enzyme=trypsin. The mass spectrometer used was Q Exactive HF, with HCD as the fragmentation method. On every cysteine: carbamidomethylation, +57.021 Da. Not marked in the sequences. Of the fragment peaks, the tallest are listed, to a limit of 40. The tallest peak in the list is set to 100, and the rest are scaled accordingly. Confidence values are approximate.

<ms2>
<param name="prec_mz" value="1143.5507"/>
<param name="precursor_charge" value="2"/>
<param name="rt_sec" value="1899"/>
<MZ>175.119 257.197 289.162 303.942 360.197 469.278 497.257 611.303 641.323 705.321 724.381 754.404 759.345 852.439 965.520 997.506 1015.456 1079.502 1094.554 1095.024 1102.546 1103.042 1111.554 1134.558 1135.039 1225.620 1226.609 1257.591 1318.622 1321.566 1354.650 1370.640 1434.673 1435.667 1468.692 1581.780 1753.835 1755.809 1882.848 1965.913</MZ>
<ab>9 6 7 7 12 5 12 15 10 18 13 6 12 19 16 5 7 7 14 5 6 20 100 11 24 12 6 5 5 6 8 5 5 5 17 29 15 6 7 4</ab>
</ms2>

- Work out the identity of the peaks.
  175.119 y1 | 289.162 y2 | 360.197 y3 | 497.257 y4 | 611.303 y5 | 724.381 y6 | 852.439 y7 | 965.520 y8 | 1094.554 y9 | 1225.620 y10 | 1354.650 y11 | 1468.692 y12 | 1581.780 y13 | 1753.835 y15 | 1882.848 y16 | 1015.456 y17++ | 1079.502 y18++ | 257.197 b2 | 705.321 b6 | 1321.566 b11 | 1434.673 b12 | 1965.913 y17-CH4SO | 469.278 b4-CH4SO | 641.323 b6-CH4SO | 754.404 b7-CH4SO | 1111.554 p-CH4SO++ | 1134.558 p-H2O++ | 1135.039 p-NH3++ | 1435.667 b12 iso1

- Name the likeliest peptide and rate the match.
  KKM(ox)EGDLNEMEIQLNHANR
Confidence: 99%

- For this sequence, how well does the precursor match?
  Computed m/z 1143.5519, giving -1.1 ppm error.

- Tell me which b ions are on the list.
  b2, b6, b11 and b12.

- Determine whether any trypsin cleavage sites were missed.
  Yes, 2; the enzyme did not cut after K1 and K2.